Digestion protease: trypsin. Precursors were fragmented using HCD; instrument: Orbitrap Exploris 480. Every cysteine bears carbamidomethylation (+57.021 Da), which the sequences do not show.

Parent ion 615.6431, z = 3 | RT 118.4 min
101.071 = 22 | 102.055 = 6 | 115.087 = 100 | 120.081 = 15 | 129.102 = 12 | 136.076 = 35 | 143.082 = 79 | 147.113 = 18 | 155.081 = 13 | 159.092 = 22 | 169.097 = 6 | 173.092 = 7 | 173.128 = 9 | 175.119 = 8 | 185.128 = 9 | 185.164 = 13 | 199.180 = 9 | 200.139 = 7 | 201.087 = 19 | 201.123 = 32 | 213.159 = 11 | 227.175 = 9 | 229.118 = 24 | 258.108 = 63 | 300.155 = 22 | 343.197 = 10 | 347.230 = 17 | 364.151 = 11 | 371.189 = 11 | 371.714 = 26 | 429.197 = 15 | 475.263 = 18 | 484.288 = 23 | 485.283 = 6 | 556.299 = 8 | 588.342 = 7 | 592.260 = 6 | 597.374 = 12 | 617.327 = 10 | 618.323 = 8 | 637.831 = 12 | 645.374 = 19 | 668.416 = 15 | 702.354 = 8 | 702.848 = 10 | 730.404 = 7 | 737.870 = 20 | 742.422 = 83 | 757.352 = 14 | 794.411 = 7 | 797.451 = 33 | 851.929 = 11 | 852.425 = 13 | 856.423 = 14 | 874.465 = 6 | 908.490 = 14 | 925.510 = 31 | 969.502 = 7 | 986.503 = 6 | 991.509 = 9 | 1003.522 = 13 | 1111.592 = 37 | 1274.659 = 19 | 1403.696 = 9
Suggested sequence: AADLAEYWQEALHSLK
Assignment confidence: confident
Formula: C84H125N21O26
Intensity explained: 69%
Backbone bonds with an ion: 13 of 15
Peak annotations:
147.11,y(1)+
347.23,y(3)+
484.29,y(4)+
597.37,y(5)+
668.42,y(6)+
797.45,y(7)+
925.51,y(8)+
1111.59,y(9)+
556.30,y(9)++
1274.66,y(10)+
637.83,y(10)++
1403.70,y(11)+
702.35,y(11)++
737.87,y(12)++
794.41,y(13)++
851.93,y(14)++
143.08,b(2)+
258.11,b(3)+
371.19,b(4)+
129.10,y(1)-H2O+
908.49,y(8)-NH3+
115.09,a(2)+
343.20,a(4)+
173.09,internal AE-CO
173.13,internal SL-CO
185.13,internal LA
201.09,internal AE
201.12,internal SL
229.12,internal DL
300.16,internal ADL
364.15,internal AEY
429.20,internal DLAE
101.07,immonium Q
102.06,immonium E
136.08,immonium Y
159.09,immonium W
852.43,y(14)++ isotope
Probable second peptide in the scan: LLDQFLGSQVPGLGGSVR/3 at m/z 615.01, with y(1)+ 175.12, b(2)+ 227.18, y(5)+ 475.26, b(5)+ 617.33, y(8)+ 742.42, b(8)+ 874.47